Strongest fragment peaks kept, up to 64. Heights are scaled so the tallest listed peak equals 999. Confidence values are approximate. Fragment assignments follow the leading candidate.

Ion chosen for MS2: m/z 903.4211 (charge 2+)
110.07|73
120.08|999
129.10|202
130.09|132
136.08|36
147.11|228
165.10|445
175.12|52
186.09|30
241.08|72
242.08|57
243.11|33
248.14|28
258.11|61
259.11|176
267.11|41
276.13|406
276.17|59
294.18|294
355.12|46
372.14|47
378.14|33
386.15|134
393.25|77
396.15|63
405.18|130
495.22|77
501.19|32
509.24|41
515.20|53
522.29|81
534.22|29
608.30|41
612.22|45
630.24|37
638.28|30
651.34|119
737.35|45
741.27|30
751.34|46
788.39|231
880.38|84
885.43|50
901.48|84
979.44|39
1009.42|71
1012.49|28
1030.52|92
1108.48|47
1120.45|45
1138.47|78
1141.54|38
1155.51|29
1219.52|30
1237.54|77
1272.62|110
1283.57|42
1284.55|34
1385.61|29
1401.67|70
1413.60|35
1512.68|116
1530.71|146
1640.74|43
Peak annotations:
| m/z | ion |
|---|---|
| 147.11 | y_1 |
| 294.18 | y_2 |
| 393.25 | y_3 |
| 522.29 | y_4 |
| 651.34 | y_5 |
| 788.39 | y_6 |
| 901.48 | y_7 |
| 1030.52 | y_8 |
| 1272.62 | y_10 |
| 1401.67 | y_11 |
| 1530.71 | y_12 |
| 276.13 | b_2 |
| 405.18 | b_3 |
| 534.22 | b_4 |
| 1155.51 | b_9 |
| 1284.55 | b_10 |
| 1413.60 | b_11 |
| 129.10 | y_1-H2O |
| 130.09 | y_1-NH3 |
| 276.17 | y_2-H2O |
| 1141.54 | y_9-NH3 |
| 1640.74 | y_13-H2O |
| 259.11 | b_2-NH3 |
| 248.14 | a_2 |
| 243.11 | NQ internal |
| 258.11 | QE internal |
| 267.11 | HE internal |
| 378.14 | HEE-H2O internal |
| 396.15 | HEE internal |
| 495.22 | HEEV internal |
| 501.19 | QEEN internal |
| 509.24 | ELHE internal |
| 110.07 | imm(H) |
| 120.08 | imm(F) |
Matches:
* FQEENQELHEEVFK	99%
PTMs: none
Calculated monoisotopic mass: 1804.8268 Da
Bond coverage: 11 of 13
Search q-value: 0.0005
Residues whose order the peaks leave open: F1-Q2, N5-Q6

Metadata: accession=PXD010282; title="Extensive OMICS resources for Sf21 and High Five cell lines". Species listed for the study: Spodoptera frugiperda and Trichoplusia ni. Experimental condition: strain: Sf21; material: cells; extract: tryptic peptides, high pH reversed-phase prefractionated; method: MaxQuant Andromeda peak list, HCD FTMS. Digestion enzyme: trypsin. Peaks come from MaxQuant's processed lists, in which most multiply charged fragments are given as 1+.